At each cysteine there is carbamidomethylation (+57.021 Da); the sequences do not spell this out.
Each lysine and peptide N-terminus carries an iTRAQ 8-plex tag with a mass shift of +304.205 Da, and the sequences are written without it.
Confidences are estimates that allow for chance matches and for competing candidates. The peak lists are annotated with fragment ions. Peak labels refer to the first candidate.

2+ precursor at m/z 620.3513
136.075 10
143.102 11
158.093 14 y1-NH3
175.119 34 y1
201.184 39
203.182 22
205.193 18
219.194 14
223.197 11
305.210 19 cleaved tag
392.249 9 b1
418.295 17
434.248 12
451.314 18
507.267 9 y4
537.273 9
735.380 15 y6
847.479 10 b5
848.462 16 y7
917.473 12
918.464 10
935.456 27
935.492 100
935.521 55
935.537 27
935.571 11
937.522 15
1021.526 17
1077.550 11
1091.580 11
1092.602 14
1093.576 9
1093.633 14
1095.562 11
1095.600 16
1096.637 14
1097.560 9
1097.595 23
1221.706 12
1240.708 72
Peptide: SLDINAFR, probability 90%
Modified residues: only the fixed ones
Calculated monoisotopic mass: 1238.6926 Da
Mass error: -3.7 ppm
Intensity explained: 16%
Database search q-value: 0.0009
Taxon: Felis catus
Observed mass: 1238.688 Da

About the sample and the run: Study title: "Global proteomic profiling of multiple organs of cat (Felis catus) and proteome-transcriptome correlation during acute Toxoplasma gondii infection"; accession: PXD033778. The biological material was derived from Felis catus. Sample details: time: 7 days post-infection. enzyme=trypsin. These spectra were measured on TripleTOF 5600.